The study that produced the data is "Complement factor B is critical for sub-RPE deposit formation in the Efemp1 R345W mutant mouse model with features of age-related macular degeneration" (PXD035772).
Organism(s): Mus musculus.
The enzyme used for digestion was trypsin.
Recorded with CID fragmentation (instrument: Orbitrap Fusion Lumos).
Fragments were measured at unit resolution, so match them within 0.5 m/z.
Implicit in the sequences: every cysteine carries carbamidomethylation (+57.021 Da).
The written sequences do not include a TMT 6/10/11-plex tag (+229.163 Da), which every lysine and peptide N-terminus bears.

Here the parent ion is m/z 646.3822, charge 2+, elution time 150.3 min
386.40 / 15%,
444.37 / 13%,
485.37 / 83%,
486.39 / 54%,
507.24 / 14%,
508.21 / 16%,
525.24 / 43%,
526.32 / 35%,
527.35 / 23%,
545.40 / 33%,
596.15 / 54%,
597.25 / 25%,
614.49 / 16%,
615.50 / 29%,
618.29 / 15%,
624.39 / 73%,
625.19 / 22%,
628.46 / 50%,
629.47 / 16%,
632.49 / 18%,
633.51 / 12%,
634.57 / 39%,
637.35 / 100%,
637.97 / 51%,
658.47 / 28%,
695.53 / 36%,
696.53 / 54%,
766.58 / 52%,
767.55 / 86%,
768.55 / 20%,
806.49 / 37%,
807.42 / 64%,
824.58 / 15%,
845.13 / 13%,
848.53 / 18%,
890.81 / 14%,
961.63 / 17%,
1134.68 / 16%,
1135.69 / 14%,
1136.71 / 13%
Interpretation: TLTIPFTNR (0.95)
Elemental formula: C56[13C]4H99N14[15N]O16
Calculated monoisotopic mass: 1290.7499 Da
Error: -0.0 ppm
Explained intensity: 18%
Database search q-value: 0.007
Measured neutral mass: 1290.750 Da
Annotation: b2 (444.37), b3 (545.40), y5 (634.57), prec-H2O++ (637.35), b4 (658.47), y7 (848.53), y8 (961.63)